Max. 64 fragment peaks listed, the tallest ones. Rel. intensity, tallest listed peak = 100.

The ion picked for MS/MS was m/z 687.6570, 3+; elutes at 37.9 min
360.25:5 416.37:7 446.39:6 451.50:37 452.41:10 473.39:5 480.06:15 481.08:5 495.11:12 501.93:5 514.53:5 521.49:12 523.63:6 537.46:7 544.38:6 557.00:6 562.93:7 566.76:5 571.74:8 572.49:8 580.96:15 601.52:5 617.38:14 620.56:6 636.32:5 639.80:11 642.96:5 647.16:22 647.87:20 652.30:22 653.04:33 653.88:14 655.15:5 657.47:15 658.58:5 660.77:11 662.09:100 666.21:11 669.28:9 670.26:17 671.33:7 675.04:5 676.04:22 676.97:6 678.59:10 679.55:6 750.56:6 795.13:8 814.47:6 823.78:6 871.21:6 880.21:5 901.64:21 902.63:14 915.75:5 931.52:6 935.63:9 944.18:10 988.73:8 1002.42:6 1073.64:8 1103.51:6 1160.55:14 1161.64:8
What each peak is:
m/z 416.37: y3
m/z 544.38: y4
m/z 657.47: y5
m/z 901.64: y7
m/z 451.50: y7^2
m/z 988.73: y8
m/z 495.11: y8^2
m/z 931.52: b8
m/z 1002.42: b9
m/z 501.93: b9^2
m/z 1073.64: b10
m/z 537.46: b10^2
m/z 1160.55: b11
m/z 580.96: b11^2
m/z 944.18: b17^2
m/z 521.49: y9-H2O^2
m/z 658.58: y5 iso1
m/z 902.63: y7 iso1
m/z 1161.64: b11 iso1
Best match: GKED(+57.02)EGEEAASPM(+15.99)LQIQR (15%); alternatively (+57.02)-GKEDEGEEAASPM(+15.99)LQIQR (10%); alternatively GKEDE(+57.02)GEEAASPM(+15.99)LQIQR (10%); alternatively GKE(+57.02)DEGEEAASPM(+15.99)LQIQR (10%); alternatively something unlisted (55%)
The site of the modification is ambiguous.
Observed mass: 2059.949 Da

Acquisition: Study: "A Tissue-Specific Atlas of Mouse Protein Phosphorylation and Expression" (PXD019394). organism=Mus musculus. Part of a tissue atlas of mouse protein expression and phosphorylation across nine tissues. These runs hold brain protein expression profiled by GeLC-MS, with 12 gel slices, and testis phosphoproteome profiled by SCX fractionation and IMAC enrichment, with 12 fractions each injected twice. Tissue protein extracts separated by SDS-PAGE (65 µg), gel slices digested in-gel with trypsin; phosphopeptides enriched by SCX fractionation and IMAC; LC-MS/MS on LTQ-Velos-Orbitrap. Experimental condition: run type: fraction series; material: brain; extract: whole proteome, in-gel tryptic digest; fraction: 1. Cleaved with trypsin. Fragmented by CID. MS2 resolution: low (0.5 m/z tolerance).